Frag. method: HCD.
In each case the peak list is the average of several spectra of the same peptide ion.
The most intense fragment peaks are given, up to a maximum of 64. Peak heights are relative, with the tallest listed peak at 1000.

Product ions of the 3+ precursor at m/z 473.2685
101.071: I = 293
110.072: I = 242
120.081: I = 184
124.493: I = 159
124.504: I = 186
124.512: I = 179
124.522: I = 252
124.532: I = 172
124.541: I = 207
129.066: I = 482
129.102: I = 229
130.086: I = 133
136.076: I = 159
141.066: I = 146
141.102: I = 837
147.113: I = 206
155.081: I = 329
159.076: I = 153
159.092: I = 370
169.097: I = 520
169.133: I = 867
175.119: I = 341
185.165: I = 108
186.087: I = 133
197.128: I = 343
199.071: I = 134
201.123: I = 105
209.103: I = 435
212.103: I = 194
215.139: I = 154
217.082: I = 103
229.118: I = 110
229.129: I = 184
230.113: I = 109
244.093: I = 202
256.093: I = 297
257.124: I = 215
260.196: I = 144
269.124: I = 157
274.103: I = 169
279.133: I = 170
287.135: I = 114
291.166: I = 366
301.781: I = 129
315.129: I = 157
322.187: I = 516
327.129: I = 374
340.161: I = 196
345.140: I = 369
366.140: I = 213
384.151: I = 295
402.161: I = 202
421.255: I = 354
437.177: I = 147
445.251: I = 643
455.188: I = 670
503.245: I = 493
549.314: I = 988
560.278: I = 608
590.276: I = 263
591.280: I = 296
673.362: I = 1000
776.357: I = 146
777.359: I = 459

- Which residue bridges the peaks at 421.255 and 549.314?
  The peaks are 128.059 apart, matching glutamine (Q) with residue mass 128.059.

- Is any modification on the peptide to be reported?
  Modifications to report: none.

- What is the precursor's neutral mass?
  1416.784 Da, where the mass equals 3 times (m/z − 1.00728).

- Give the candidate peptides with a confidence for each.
  - AHLVQPVLDAQAR (99%)

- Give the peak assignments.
  101.071: Imm-Q
110.072: Imm-H
175.119: y1
209.103: b2
229.129: y2-NH3
315.129: int DAQ
322.187: b3
421.255: b4
445.251: y4
549.314: b5
560.278: y5
673.362: y6

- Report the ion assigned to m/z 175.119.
  The peak at m/z 175.119 belongs to y1, i.e. the last residue (R), charge 1+.